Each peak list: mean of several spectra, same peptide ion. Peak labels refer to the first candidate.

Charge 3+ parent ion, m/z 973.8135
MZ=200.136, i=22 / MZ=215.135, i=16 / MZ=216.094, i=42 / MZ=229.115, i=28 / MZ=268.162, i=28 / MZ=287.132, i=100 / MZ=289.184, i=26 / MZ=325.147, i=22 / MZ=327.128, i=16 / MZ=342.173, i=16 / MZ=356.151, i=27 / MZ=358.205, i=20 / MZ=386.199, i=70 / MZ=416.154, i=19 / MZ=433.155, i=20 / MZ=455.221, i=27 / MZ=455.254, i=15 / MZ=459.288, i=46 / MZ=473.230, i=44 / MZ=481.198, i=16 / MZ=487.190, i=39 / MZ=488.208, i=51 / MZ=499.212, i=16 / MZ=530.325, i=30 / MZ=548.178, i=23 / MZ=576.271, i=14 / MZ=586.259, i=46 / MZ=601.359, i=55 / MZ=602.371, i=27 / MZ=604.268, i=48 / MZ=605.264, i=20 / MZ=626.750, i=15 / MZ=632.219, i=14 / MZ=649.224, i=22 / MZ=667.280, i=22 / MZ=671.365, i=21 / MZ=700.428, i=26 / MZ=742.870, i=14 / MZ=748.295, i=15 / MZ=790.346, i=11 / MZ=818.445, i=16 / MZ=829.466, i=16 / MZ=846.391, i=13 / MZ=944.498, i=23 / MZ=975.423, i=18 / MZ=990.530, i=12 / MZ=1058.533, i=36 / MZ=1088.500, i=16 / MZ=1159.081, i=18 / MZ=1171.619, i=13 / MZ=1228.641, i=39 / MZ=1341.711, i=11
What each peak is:
  289.184 y(3) +AAK
  459.288 y(5) +GL
  530.325 y(6) +A
  601.359 y(7) +A
  700.428 y(8) +V
  829.466 y(9) +E
  944.498 y(10) +D
  1058.533 y(11) +N
  1171.619 y(12) +L
  1228.641 y(13) +G
  1341.711 y(14) +L
  671.365 y(14)^2
  216.094 b(3) +SGA
  287.132 b(4) +A
  386.199 b(5) +V
  473.230 b(6) +S
  604.268 b(7) +M
  200.136 y(2)-18
  455.221 b(6)-18
  586.259 b(7)-18
  358.205 a(5)
  576.271 a(7)
  229.115 internal EV
  433.155 internal PGMM(ox)
  548.178 internal PGMM(ox)D
  649.224 internal PGMM(ox)DT
  602.371 y(7) iso1
  605.264 b(7) iso1
Peptide call: SGAAVSMPGMM(ox)DTVLNLGLNDEVAAGLAAK - 0.50; SGAAVSMPGM(ox)MDTVLNLGLNDEVAAGLAAK - 0.45
The peaks do not settle the modification site.
Species: Zea mays

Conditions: The analysed material came from Zea mays. Tandem mass spectra were obtained by CID.